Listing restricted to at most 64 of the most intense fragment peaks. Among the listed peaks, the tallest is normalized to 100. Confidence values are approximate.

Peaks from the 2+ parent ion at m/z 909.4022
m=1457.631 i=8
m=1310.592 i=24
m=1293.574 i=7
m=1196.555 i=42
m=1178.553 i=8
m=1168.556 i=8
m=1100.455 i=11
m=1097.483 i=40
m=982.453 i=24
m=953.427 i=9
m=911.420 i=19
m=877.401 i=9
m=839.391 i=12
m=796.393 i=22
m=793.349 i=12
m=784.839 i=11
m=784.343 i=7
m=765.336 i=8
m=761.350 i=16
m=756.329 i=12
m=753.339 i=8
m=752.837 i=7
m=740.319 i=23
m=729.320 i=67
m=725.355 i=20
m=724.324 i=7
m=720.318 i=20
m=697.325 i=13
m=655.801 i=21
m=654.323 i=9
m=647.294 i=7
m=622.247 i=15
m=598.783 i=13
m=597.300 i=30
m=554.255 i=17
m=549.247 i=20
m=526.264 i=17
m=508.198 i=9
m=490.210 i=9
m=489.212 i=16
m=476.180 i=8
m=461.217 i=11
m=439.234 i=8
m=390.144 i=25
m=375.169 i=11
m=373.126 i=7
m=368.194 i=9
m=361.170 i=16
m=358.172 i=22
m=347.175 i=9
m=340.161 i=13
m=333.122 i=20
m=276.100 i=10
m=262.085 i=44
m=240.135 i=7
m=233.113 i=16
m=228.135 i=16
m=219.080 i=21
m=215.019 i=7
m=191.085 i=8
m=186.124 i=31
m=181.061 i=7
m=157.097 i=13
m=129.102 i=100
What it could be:
  N[Deamidated]GGKPAAGAADADVNM[Oxidation]AGVD - very high, 98%
Mods: deamidation on N1 and oxidation on M16 | Elemental formula: C72H116N22O31S | Monoisotopic mass: 1816.7898 Da | Mass error: +0.0 ppm | Intensity explained: 81% | Cleavages seen: 13 of 19 | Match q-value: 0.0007
Peak identities: y(2) 233.113, y(4) 361.170, y(6) 622.247, b(4) 358.172, b(6) 526.264, b(7) 597.300, b(8) 654.323, b(9) 725.355, b(10) 796.393, b(11) 911.420, b(12) 982.453, b(13) 1097.483, b(13)++ 549.247, b(14) 1196.555, b(14)++ 598.783, b(15) 1310.592, b(15)++ 655.801, b(16) 1457.631, b(16)++ 729.320, b(18)++ 793.349, b(4)-H2O 340.161, b(14)-H2O 1178.553, b(15)-NH3 1293.574, b(15)-NH3++ 647.294, b(16)-H2O++ 720.318, b(17)-NH3++ 756.329, b(18)-H2O++ 784.343, b(18)-NH3++ 784.839, a(14) 1168.556, parent-CH4SO++ 877.401, internal-GV-CO 129.102, internal-GV 157.097, internal-GK 186.124, internal-M[Oxidation]A-CO 191.085, internal-M[Oxidation]A 219.080, internal-AGV 228.135, internal-PAA 240.135, internal-NM[Oxidation] 262.085, internal-M[Oxidation]AG 276.100, internal-NM[Oxidation]A 333.122, internal-PAAGA 368.194, internal-M[Oxidation]AGV 375.169, internal-NM[Oxidation]AG 390.144, internal-DVNM[Oxidation] 476.180

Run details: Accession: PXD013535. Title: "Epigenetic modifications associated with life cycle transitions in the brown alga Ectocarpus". Sample origin: Ectocarpus siliculosus. Sample conditions: strain: Ec32; material: histones from isolated nuclei; extract: acid-extracted histones, SDS-PAGE gel band, protease digest. The proteins had been digested by trypsin. Setup: Q Exactive HF-X, HCD.